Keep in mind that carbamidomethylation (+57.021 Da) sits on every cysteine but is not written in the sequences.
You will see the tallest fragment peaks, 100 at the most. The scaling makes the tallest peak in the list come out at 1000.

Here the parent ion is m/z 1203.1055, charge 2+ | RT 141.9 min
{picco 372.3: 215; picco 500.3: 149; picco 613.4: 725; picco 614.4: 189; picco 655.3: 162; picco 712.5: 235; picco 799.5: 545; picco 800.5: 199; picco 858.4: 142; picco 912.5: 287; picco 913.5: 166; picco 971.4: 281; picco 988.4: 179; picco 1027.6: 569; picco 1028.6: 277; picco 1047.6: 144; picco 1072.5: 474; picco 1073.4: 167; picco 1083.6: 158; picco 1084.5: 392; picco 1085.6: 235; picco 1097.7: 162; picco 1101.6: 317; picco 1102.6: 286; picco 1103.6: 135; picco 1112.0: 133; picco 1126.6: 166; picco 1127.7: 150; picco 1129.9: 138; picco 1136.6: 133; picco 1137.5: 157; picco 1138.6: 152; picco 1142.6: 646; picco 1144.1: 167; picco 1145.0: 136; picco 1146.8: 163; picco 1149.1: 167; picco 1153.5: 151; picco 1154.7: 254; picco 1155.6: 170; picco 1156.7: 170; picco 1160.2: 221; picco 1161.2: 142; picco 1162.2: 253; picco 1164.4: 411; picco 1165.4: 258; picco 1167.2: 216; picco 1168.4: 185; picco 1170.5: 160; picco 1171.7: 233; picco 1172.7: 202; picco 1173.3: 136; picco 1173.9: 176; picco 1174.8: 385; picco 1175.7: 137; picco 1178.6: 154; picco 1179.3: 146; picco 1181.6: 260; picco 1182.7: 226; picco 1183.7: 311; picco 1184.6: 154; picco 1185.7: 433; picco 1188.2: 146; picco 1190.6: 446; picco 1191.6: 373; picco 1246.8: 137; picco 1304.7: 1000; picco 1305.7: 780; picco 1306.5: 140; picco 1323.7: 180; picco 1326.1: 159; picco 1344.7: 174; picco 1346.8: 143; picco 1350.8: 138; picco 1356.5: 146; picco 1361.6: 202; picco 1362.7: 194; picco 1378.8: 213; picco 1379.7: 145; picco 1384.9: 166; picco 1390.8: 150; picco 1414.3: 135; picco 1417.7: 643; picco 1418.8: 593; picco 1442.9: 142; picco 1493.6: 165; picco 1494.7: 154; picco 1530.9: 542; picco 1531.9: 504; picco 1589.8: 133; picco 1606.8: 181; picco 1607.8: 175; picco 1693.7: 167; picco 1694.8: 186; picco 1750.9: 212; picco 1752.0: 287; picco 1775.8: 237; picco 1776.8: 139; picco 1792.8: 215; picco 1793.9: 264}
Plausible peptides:
#1 YVYNDGYLLNYDLSVLQKPQ, 0.99
Mods: none
Formula: C112H165N25O34
Theoretical neutral mass: 2404.1951 Da
Mass error: +0.6 ppm
Share of listed intensity explained: 53%
Cleavages seen: 12 of 19
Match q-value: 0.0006
Neutral mass: 2404.196 Da
Cleavage: one end was not made by the enzyme
Annotation: 372.3 y3 | 500.3 y4 | 613.4 y5 | 712.5 y6 | 799.5 y7 | 912.5 y8 | 1027.6 y9 | 1190.6 y10 | 1304.7 y11 | 1417.7 y12 | 1530.9 y13 | 1750.9 y15 | 655.3 b5 | 988.4 b8 | 1101.6 b9 | 1493.6 b12 | 1606.8 b13 | 1693.7 b14 | 1792.8 b15 | 858.4 b7-NH3 | 971.4 b8-NH3 | 1083.6 b9-H2O | 1084.5 b9-NH3 | 1361.6 b11-NH3 | 1775.8 b15-NH3 | 614.4 y5 isotope | 800.5 y7 isotope | 913.5 y8 isotope | 1028.6 y9 isotope | 1085.6 b9-NH3 isotope | 1191.6 y10 isotope | 1305.7 y11 isotope | 1362.7 b11-NH3 isotope | 1418.8 y12 isotope | 1494.7 b12 isotope | 1531.9 y13 isotope | 1607.8 b13 isotope | 1694.8 b14 isotope | 1752.0 y15 isotope | 1776.8 b15-NH3 isotope | 1793.9 b15 isotope

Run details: The sample derives from Homo sapiens. Recorded for this sample: method: Orbitrap Fusion Lumos, trypsin digest, CID. Enzyme used for proteolysis: trypsin. Ions fragmented via CID. Low-resolution MS/MS; allow 0.5 m/z on fragment masses.